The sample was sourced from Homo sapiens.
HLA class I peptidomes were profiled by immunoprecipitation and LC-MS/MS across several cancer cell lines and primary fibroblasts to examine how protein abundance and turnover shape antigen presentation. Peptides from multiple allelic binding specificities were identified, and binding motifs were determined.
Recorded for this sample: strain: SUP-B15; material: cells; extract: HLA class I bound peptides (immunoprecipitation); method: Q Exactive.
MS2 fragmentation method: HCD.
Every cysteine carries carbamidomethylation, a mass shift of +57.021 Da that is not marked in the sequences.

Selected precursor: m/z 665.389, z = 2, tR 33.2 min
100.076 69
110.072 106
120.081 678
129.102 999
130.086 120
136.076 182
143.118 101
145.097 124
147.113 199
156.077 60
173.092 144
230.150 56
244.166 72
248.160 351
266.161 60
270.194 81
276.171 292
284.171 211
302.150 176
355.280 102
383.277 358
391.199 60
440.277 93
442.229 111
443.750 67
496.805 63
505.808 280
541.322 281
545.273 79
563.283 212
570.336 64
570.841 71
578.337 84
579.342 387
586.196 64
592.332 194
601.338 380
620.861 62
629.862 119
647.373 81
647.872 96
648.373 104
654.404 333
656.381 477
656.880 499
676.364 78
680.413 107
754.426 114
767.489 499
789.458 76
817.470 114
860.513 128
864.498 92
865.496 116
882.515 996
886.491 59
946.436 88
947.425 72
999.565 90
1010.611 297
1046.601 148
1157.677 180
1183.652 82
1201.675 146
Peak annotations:
147.113 y1
284.171 y2
440.277 y3
541.322 y4
654.404 y5
767.489 y6
882.515 y7
1010.611 y8
505.808 y8^2
1157.677 y9
579.342 y9^2
629.862 y10^2
173.092 b2
563.283 b5
676.364 b6
789.458 b7
1046.601 b9
1183.652 b10
592.332 b10^2
129.102 y1-18
130.086 y1-17
266.161 y2-18
864.498 y7-18
865.496 y7-17
496.805 y8-18^2
570.336 y9-18^2
620.861 y10-18^2
302.150 b3-18
545.273 b5-18
145.097 a2
648.373 a6
656.381 prec-18^2
656.880 prec-17^2
276.171 internal FK
391.199 internal FKD
110.072 Imm-H
120.081 Imm-F
570.841 y9-18^2+i
Possible peptides:
1) ATFKDLLTRHK | confident, 99%
PTMs: none
Formula: C60H100N18O16
Monoisotopic mass: 1328.7565 Da
Share of listed intensity explained: 74%
Bonds covered: 10 of 10
Measured neutral mass: 1328.763 Da